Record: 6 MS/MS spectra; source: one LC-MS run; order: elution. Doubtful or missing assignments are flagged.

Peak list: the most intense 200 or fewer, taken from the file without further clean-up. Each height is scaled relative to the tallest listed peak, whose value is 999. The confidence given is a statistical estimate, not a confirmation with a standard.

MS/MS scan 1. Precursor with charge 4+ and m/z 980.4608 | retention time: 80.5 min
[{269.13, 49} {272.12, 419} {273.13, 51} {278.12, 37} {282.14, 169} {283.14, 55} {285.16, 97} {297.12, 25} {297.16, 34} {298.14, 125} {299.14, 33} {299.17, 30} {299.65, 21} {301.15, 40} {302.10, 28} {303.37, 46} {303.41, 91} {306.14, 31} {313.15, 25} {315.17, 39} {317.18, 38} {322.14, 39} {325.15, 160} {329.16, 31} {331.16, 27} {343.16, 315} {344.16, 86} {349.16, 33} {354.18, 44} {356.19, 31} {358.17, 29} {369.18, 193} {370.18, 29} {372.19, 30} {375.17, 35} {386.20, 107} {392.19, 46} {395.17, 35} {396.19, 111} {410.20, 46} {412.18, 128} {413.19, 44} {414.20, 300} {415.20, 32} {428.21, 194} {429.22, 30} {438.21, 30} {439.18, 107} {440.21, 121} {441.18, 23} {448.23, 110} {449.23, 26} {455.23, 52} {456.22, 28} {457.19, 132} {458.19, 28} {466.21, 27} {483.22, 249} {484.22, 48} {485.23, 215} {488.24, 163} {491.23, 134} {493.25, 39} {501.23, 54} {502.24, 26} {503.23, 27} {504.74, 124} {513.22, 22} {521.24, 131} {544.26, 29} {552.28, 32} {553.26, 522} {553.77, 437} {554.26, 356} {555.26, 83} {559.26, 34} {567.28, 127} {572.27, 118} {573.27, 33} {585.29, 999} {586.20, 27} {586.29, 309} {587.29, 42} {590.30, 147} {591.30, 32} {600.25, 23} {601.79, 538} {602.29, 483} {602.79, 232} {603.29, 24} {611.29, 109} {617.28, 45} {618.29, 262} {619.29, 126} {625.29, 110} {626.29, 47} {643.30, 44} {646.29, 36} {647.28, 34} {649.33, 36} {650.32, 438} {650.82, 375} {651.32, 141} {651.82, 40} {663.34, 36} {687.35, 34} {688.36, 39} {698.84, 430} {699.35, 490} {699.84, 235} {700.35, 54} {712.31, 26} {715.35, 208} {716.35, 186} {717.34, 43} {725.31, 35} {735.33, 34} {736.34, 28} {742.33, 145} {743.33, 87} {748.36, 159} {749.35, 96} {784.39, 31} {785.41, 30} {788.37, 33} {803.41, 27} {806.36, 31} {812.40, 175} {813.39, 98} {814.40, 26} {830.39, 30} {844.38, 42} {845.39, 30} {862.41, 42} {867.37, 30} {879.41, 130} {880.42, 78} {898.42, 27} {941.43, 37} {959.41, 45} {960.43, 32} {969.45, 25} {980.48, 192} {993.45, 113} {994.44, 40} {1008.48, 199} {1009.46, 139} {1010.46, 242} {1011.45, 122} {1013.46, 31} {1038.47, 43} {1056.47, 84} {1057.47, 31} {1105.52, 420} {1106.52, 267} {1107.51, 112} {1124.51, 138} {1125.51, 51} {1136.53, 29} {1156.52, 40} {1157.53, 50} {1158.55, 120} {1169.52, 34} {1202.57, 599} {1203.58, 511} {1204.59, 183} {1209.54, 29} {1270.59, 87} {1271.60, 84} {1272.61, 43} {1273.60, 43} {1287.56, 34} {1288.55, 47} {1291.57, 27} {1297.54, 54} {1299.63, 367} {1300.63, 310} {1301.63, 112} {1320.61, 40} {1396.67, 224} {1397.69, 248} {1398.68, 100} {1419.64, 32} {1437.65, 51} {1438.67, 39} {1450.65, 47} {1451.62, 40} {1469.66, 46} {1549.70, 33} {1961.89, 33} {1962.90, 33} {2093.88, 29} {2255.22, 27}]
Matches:
1. AAEAAASAYYNPGNPHNVYMPTTQPPPPPYYPPEDK as its M+3 isotope	0.50
2. AAEAAASAYYN[Deamidated]PGNPHNVYMPTTQPPPPPYYPPEDK as its M+2 isotope	0.15
3. AAEAAASAYYNPGNPHN[Deamidated]VYMPTTQPPPPPYYPPEDK as its M+2 isotope	0.10
4. AAEAAASAYYNPGN[Deamidated]PHNVYMPTTQPPPPPYYPPEDK as its M+2 isotope	0.10
5. another sequence or form	0.15
The extra dalton could be deamidation or an isotope peak.
Measured neutral mass: 3917.814 Da (M+3 peak)
Matched peaks, taking the likeliest candidate: internal NPG (269.13), b3 (272.12), b3 iso1 (273.13), internal YN (278.12), internal AAAS (301.15), internal TTQ-H2O (313.15), a4 (315.17), internal SAY (322.14), b4-H2O (325.15), internal TTQ (331.16), b4 (343.16), b4 iso1 (344.16), internal PPY (358.17), internal YNP (375.17), a5 (386.20), b5-H2O (396.19), b5 (414.20), b5 iso1 (415.20), internal PTTQ (428.21), internal PTTQ iso1 (429.22), internal PPED (439.18), internal YYN (441.18), internal PHNV (448.23), internal PHNV iso1 (449.23), internal PPPY (455.23), b6 (485.23), y4 (488.24), internal VYMP (491.23), internal PGNPH (503.23), y8 2+ (504.74), internal PPYY (521.24), y9-H2O 2+ (544.26), internal PPPPY (552.28), y9 2+ (553.26), y9 2+ iso1 (553.77), b7-H2O (554.26), b7-H2O iso1 (555.26), y5-H2O (567.28), b7 (572.27), b7 iso1 (573.27), y5 (585.29), y5 iso1 (586.29), y5 iso2 (587.29), y10 2+ (601.79), y10 2+ iso1 (602.29), y10 2+ iso2 (602.79), y10 2+ iso3 (603.29), internal PHNVY (611.29), internal PGNPHN (617.28), internal PPPYY (618.29), internal PPPYY iso1 (619.29), b8-H2O (625.29), b8-H2O iso1 (626.29), b8 (643.30), y11 2+ (650.32), y11 2+ iso1 (650.82), y11 2+ iso2 (651.32), y11 2+ iso3 (651.82), y12 2+ (698.84), y12 2+ iso1 (699.35), y12 2+ iso2 (699.84), y12 2+ iso3 (700.35), internal PPPPYY (715.35), internal PPPPYY iso1 (716.35), internal PHNVYM (742.33), internal PHNVYM iso1 (743.33), y6 (748.36), y17-NH3 2+ (969.45), y8 (1008.48), y9 (1105.52), y9 iso1 (1106.52), y10 (1202.57), y10 iso1 (1203.58), y11 (1299.63), y11 iso1 (1300.63), y11 iso2 (1301.63), y12 (1396.67), y12 iso1 (1397.69), y12 iso2 (1398.68), b19 (1961.89), b19 iso1 (1962.90)

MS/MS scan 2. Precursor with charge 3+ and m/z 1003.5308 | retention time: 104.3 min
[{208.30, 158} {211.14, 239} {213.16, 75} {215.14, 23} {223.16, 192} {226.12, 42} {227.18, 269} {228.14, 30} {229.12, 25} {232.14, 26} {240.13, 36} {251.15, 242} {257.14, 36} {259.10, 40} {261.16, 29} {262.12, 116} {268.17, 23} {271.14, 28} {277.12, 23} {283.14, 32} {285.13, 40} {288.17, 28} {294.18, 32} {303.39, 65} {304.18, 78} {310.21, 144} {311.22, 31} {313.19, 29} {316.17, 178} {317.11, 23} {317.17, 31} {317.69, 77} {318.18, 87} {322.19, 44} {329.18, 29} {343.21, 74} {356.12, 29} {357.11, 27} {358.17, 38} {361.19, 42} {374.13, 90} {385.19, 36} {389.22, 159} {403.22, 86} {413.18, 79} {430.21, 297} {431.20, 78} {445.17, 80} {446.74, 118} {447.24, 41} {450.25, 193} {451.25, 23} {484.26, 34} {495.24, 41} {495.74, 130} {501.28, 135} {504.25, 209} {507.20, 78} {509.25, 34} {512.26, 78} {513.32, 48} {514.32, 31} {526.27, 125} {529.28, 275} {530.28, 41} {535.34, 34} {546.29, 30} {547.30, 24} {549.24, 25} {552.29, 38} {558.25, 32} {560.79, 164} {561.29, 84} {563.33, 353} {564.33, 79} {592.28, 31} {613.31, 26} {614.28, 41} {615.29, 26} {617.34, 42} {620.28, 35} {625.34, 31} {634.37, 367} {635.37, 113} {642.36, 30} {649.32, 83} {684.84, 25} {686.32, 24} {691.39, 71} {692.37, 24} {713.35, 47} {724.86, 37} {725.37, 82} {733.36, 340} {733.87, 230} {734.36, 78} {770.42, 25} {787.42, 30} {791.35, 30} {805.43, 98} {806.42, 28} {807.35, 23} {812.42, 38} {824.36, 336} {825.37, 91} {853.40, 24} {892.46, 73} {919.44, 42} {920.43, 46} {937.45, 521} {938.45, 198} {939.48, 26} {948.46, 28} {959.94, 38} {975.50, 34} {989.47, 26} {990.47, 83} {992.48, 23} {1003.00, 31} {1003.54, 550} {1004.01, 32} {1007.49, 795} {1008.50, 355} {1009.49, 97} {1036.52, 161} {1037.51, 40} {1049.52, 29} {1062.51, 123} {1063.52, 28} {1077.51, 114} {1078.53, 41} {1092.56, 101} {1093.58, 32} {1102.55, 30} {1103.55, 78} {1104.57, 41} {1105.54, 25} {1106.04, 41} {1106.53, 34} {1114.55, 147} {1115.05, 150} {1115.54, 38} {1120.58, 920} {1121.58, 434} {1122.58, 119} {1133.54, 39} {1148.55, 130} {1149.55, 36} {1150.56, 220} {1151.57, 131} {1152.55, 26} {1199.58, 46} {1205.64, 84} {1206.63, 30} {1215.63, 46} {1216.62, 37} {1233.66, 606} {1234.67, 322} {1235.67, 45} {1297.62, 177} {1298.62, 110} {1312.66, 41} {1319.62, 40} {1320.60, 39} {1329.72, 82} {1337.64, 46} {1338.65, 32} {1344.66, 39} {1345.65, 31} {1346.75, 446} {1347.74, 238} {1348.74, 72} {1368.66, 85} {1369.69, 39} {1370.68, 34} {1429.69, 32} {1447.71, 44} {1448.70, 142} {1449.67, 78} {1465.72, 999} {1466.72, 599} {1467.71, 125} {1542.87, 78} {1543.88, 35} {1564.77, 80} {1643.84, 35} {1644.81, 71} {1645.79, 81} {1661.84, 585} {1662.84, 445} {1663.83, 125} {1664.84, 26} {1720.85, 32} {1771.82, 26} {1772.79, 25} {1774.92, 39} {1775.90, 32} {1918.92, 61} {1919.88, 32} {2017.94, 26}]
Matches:
1. ILVGNSPVPIVFENTDLHSYVVMNHGR as its M+1 isotope	0.70
2. ILVGN[Deamidated]SPVPIVFENTDLHSYVVMNHGR	0.15
The extra dalton could be deamidation or an isotope peak.
Measured neutral mass: 3007.571 Da (M+1 peak)
Matched peaks, taking the likeliest candidate: b2 (227.18), y2 (232.14), y5 (614.28), y5 iso1 (615.29), y6 (713.35), y7 (812.42), y16 2+ (959.94), y8 (975.50), y17 2+ (1009.49), y9 (1062.51), y9 iso1 (1063.52), y19-H2O 2+ (1105.54), y19-NH3 2+ (1106.04), y19 2+ (1114.55), y19 2+ iso1 (1115.05), y10 (1199.58), y11 (1312.66), y26 2+ (1447.71), y15 (1771.82), y16 (1918.92), y17 (2017.94)

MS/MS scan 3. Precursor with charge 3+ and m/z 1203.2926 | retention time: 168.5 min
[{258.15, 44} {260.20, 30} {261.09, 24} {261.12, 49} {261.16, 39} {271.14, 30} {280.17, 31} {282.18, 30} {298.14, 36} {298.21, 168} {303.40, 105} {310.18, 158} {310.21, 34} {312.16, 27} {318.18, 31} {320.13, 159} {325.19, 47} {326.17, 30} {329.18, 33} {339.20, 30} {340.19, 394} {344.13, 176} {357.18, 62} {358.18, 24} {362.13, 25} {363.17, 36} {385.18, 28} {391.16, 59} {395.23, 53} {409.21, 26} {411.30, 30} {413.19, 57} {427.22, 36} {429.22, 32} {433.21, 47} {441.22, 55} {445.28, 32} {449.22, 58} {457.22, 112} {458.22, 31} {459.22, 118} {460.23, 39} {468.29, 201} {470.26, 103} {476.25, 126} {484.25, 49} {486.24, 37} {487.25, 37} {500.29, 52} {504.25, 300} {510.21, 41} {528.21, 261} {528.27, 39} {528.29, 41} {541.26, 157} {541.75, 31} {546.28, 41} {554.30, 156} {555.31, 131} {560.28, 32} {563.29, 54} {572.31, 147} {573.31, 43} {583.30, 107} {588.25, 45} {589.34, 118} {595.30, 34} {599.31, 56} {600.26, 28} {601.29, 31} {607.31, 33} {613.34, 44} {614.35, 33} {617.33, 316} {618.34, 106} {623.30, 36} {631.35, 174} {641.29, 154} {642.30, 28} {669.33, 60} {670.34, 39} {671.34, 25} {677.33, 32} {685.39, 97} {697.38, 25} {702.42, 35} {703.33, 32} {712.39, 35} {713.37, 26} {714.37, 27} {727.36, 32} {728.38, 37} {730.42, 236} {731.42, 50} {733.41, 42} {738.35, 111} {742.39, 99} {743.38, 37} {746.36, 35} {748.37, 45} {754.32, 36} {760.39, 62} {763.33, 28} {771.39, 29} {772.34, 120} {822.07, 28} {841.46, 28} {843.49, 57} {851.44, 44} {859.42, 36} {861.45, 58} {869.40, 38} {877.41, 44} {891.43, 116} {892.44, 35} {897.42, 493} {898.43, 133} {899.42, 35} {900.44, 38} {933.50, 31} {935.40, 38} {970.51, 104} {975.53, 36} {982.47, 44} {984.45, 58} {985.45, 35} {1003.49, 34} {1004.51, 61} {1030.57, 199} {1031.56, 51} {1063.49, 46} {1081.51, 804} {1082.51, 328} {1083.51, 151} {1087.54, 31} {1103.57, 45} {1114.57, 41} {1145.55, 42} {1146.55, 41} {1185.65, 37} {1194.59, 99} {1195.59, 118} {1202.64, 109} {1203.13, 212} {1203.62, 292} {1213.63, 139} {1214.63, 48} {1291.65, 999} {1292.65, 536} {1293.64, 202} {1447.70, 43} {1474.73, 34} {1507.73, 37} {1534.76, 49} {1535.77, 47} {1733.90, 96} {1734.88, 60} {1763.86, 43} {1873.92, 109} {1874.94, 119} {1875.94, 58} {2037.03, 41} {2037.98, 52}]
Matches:
1. LIFGDALLMEPLEKYPLESGVPLPSPMDLMYK as its M+1 isotope	0.99
Mods: none
Calculated monoisotopic mass: 3605.8475 Da
Backbone bonds with an ion: 17 of 31
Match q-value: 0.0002
Measured neutral mass: 3606.856 Da (M+1 peak)
Order not fixed by the main ion series: L1-D5, M9-E10, P11-K14, P16-E18, S19-V21, P26-M27, Y31-K32
Matched peaks: internal EK (258.15), internal ME (261.09), internal YP (261.12), internal ALL (298.21), y2 (310.18), internal VPL (310.21), internal IFG (318.18), internal FGD (320.13), internal EPL (340.19), internal PMD (344.13), internal GDAL (357.18), internal GDAL iso1 (358.18), internal FGDA (391.16), internal PLPS (395.23), internal PSPM (413.19), internal PLES (427.22), internal IFGD (433.21), y3 (441.22), y7 2+ (449.22), internal PLEK (468.29), b5-H2O (528.29), y9 2+ (541.26), b5 (546.28), y4 (554.30), internal PMDLM (588.25), a6 (589.34), b6-H2O (599.31), b6 (617.33), b6 iso1 (618.34), internal PSPMDL (641.29), internal PSPMDL iso1 (642.30), y5 (669.33), a7 (702.42), b7-H2O (712.39), b7 (730.42), b8 (843.49), y7 (897.42), y7 iso1 (898.43), y8 (984.45), y9-H2O (1063.49), y9 (1081.51), y9 iso1 (1082.51), y9 iso2 (1083.51), b10 (1103.57), y10 (1194.59), y21-NH3 2+ (1195.59), y11 (1291.65), y11 iso1 (1292.65), y14 (1534.76), y14 iso1 (1535.77), b15 (1733.90), y17 (1873.92), y17 iso1 (1874.94), y17 iso2 (1875.94), y18 (2037.03)

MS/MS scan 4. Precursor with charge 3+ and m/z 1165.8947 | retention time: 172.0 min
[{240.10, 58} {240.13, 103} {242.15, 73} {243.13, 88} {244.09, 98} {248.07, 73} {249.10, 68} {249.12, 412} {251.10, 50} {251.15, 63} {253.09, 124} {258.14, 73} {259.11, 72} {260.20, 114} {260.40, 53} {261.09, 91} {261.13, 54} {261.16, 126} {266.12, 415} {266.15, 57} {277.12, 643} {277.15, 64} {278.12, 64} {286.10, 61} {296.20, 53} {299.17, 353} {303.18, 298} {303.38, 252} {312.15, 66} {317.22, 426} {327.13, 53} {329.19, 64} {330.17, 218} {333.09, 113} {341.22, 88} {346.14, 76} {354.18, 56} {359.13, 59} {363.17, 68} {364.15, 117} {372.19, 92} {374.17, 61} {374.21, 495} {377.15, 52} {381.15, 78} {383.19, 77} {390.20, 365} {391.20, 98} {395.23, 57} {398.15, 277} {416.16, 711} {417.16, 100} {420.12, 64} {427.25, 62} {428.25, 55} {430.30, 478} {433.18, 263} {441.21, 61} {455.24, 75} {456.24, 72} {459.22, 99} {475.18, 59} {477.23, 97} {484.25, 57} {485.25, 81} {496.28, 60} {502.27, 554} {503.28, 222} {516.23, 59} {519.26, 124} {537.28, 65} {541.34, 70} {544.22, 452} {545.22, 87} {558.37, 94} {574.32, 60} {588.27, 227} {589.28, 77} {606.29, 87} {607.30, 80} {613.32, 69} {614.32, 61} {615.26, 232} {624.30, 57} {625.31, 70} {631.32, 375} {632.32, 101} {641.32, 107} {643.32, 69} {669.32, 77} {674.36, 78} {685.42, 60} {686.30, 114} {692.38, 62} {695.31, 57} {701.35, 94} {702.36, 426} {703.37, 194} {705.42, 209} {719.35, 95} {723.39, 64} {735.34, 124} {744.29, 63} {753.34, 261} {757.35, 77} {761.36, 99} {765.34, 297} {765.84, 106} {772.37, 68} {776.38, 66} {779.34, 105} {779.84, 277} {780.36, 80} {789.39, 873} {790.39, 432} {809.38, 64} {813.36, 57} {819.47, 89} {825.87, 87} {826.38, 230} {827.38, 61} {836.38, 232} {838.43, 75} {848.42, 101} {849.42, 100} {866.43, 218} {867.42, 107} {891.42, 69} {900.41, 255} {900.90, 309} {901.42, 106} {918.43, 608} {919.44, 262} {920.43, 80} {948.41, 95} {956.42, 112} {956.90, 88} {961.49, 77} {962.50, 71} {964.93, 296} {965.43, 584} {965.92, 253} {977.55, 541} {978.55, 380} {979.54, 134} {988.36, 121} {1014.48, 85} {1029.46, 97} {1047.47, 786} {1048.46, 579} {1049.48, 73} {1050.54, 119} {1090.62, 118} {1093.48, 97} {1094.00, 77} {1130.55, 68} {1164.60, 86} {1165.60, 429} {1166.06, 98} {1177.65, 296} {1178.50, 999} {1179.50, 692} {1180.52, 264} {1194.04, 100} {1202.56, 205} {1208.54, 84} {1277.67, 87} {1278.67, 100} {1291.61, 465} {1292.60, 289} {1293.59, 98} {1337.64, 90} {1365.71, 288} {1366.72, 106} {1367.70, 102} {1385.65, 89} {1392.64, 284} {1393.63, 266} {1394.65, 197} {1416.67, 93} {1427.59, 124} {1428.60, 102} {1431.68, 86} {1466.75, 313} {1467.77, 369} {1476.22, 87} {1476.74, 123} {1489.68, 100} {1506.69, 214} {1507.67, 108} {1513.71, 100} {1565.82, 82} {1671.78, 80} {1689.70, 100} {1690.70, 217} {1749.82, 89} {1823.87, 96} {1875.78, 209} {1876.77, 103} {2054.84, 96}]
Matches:
1. YDHQAEEDLRN[Deamidated]WIEEVTGMSIGTNFQLGLK as its M+1 isotope	0.45
2. YDHQAEEDLRNWIEEVTGMSIGTNFQLGLK as its M+2 isotope	0.45
The extra dalton could be deamidation or an isotope peak.
Measured neutral mass: 3494.662 Da (M+1 peak)
Matched peaks, taking the likeliest candidate: internal VTG-H2O (240.13), a2 (251.10), internal VTG (258.14), y2 (260.20), b2-H2O (261.09), internal QLG (299.17), y3 (317.22), internal TNF (363.17), internal TGMS (377.15), internal DHQ (381.15), b3-H2O (398.15), b3 (416.16), b3 iso1 (417.16), y4 (430.30), y5-NH3 (541.34), b4 (544.22), b4 iso1 (545.22), y5 (558.37), b5 (615.26), y13-H2O 2+ (674.36), y6 (705.42), b6 (744.29), b12 2+ (779.84), y7 (819.47), b13 2+ (836.38), b14 2+ (900.90), b15-H2O 2+ (956.42), b15-NH3 2+ (956.90), b15 2+ (965.43), b15 2+ iso1 (965.92), y9 (977.55), y9 iso1 (978.55), b8 (988.36), y10 (1090.62), b18 2+ (1094.00), y11 (1177.65), b20-H2O 2+ (1194.04), y13 (1365.71), y24-NH3 2+ (1367.70), y25-H2O 2+ (1431.68), y14 (1466.75), y26 2+ (1476.22), y15 (1565.82)

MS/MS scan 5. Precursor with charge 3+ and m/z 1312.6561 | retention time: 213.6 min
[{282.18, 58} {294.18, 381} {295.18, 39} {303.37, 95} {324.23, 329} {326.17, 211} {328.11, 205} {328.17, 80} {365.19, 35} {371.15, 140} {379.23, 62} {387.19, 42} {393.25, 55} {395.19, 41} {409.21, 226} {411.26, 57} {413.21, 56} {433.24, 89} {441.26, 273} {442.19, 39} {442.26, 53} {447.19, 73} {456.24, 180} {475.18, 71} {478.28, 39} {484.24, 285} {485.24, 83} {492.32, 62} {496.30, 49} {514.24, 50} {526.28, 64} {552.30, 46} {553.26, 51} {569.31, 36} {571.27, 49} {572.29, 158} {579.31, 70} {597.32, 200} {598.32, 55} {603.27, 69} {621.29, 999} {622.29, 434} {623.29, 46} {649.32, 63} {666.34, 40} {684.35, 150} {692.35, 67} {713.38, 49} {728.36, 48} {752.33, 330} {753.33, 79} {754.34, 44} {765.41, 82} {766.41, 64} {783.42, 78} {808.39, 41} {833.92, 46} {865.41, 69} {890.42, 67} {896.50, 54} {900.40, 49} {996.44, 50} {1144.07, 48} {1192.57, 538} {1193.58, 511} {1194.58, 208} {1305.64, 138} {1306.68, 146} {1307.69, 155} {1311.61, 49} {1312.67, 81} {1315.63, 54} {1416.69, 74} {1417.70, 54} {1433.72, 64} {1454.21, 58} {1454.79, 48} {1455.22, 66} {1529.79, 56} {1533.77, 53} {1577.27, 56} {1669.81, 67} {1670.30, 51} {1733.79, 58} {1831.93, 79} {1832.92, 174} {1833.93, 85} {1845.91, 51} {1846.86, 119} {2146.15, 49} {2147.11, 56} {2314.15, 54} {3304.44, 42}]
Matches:
1. ASDPLLSVLMWGVNHSIN[Deamidated]ELSHVQIPVMLMPDDFK as its M+2 isotope	0.55
2. ASDPLLSVLMWGVN[Deamidated]HSINELSHVQIPVMLMPDDFK as its M+2 isotope	0.15
3. ASDPLLSVLMWGVNHSINELSHVQ[Deamidated]IPVMLMPDDFK as its M+2 isotope	0.15
Measured neutral mass: 3934.946 Da (M+2 peak)
Matched peaks, taking the likeliest candidate: y2 (294.18), y2 iso1 (295.18), internal PLL (324.23), internal DPL (326.17), internal PDD (328.11), internal PVM (328.17), internal HVQ (365.19), b4 (371.15), y3 (409.21), internal PLLS (411.26), a5 (456.24), internal PDDF (475.18), internal HVQI (478.28), b5 (484.24), b5 iso1 (485.24), internal PVMLM (572.29), b6-H2O (579.31), b6 (597.32), y5-H2O (603.27), y5 (621.29), y5 iso1 (622.29), y5 iso2 (623.29), b7-H2O (666.34), b7 (684.35), y6 (752.33), y6 iso1 (753.33), b8-H2O (765.41), b8-H2O iso1 (766.41), b8 (783.42), y7 (865.41), b9 (896.50), y8 (996.44), y10 (1192.57), y10 iso1 (1193.58), y10 iso2 (1194.58), y11 (1305.64), y12-NH3 (1416.69), y12-NH3 iso1 (1417.70), y12 (1433.72), y25 2+ (1454.21), y20 (2314.15)

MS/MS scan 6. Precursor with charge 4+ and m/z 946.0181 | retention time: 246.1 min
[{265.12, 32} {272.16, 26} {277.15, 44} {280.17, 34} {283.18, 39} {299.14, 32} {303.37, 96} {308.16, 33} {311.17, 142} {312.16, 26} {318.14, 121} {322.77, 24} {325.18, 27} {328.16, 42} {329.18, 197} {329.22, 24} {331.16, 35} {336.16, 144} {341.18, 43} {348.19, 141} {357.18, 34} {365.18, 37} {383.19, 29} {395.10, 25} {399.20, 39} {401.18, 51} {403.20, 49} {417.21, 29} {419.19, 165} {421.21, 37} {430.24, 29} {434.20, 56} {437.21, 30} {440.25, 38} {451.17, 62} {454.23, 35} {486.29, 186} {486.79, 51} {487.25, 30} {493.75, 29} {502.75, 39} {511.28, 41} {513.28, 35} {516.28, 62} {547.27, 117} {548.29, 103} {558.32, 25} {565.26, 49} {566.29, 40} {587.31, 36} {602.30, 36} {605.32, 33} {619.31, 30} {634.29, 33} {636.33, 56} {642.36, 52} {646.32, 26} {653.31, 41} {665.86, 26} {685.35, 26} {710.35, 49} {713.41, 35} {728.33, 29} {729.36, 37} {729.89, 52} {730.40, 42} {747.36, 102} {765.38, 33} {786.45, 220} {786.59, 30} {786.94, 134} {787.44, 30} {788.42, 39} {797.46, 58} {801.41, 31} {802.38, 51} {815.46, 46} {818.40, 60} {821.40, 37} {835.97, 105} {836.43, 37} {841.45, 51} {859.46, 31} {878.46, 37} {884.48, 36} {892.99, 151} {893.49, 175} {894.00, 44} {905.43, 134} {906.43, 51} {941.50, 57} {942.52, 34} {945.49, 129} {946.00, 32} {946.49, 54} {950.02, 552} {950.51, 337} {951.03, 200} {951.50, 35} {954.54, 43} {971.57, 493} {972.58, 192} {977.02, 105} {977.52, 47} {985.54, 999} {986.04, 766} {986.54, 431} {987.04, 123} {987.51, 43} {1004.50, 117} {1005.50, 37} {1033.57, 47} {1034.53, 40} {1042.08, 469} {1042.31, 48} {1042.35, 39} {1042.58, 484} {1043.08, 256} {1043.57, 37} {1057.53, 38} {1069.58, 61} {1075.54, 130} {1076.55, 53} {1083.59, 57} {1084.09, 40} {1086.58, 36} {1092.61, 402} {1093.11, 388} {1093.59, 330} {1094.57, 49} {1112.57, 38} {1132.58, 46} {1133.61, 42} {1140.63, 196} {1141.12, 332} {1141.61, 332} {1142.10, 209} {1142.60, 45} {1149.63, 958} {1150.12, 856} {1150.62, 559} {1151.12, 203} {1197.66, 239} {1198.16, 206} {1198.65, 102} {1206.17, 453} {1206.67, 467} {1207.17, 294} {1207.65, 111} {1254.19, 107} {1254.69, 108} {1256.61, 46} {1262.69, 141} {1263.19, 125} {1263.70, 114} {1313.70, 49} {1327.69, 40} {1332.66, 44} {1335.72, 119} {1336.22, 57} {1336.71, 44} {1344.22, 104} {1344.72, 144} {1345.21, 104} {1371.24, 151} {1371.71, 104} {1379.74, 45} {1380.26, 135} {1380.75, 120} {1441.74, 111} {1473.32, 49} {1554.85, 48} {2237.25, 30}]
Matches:
1. AYTTQSLASVAYLINTLANNVLQMLDIQASQLRR as its M+1 isotope	0.99
Mods: none
Calculated monoisotopic mass: 3779.0040 Da
Backbone bonds with an ion: 21 of 33
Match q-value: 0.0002
Measured neutral mass: 3780.043 Da (M+1 peak)
Order not fixed by the main ion series: A1-T3, S6-L7, S9-V10, M24-L25, I27-R34
Matched peaks: internal YT (265.12), internal YL (277.15), a3 (308.16), internal QSL-H2O (311.17), b3-H2O (318.14), internal NNV (328.16), internal QSL (329.18), internal TTQ (331.16), b3 (336.16), internal AYL (348.19), internal DIQ (357.18), internal ANNV (399.20), b4-H2O (419.19), internal SVAY (421.21), b4 (437.21), y8 2+ (486.29), y8 2+ iso1 (486.79), b5 (565.26), b6-H2O (634.29), y5-NH3 (642.36), y11 2+ (665.86), y6-NH3 (713.41), y12 2+ (729.89), b7-H2O (747.36), b7 (765.38), y13 2+ (786.45), b8-H2O (818.40), y14 2+ (835.97), b8 (836.43), y7-NH3 (841.45), y15-NH3 2+ (884.48), y15 2+ (892.99), y15 2+ iso1 (893.49), y15 2+ iso2 (894.00), b9-H2O (905.43), b9-H2O iso1 (906.43), prec-NH3 4+ (941.50), y16 2+ (950.02), y16 2+ iso1 (950.51), y8-NH3 (954.54), y8 (971.57), y8 iso1 (972.58), y17-NH3 2+ (977.02), y17-NH3 2+ iso1 (977.52), y17 2+ (985.54), y17 2+ iso1 (986.04), y17 2+ iso2 (986.54), y17 2+ iso3 (987.04), b10-H2O (1004.50), y18-NH3 2+ (1033.57), y18 2+ (1042.08), y18 2+ iso1 (1042.58), y18 2+ iso2 (1043.08), y18 2+ iso3 (1043.57), y9-NH3 (1069.58), b11-H2O (1075.54), b11-H2O iso1 (1076.55), y19-H2O 2+ (1083.59), y19-H2O 2+ iso1 (1084.09), y9 (1086.58), y19 2+ (1092.61), y19 2+ iso1 (1093.11), y20-H2O 2+ (1140.63), y20-NH3 2+ (1141.12), y20 2+ (1149.63), y20 2+ iso1 (1150.12), y20 2+ iso2 (1150.62), y20 2+ iso3 (1151.12), y21-NH3 2+ (1197.66), y21-NH3 2+ iso1 (1198.16), y21 2+ (1206.17), y21 2+ iso1 (1206.67), y21 2+ iso2 (1207.17), y22-NH3 2+ (1254.19), y22-NH3 2+ iso1 (1254.69), b12 (1256.61), y22 2+ (1262.69), y22 2+ iso1 (1263.19), y22 2+ iso2 (1263.70), y11-NH3 (1313.70), y23-NH3 2+ (1335.72), y23-NH3 2+ iso1 (1336.22), y23 2+ (1344.22), y23 2+ iso1 (1344.72), y23 2+ iso2 (1345.21), y24-NH3 2+ (1371.24), y24 2+ (1379.74), y12-NH3 (1441.74), y13-NH3 (1554.85)

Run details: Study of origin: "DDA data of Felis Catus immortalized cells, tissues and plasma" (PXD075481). Organism(s): Felis catus. Resource study building a PeptideAtlas of the domestic cat proteome from immortalized feline cell lines, several tissues and serum using DDA proteomics. Tissues come from a single healthy cat, acquired as technical replicate runs; the aim is identification coverage, not comparison between groups. The sample: material: brain tissue; health: healthy. The protease used was trypsin. Fragmentation by HCD; spectra measured on Q Exactive HF.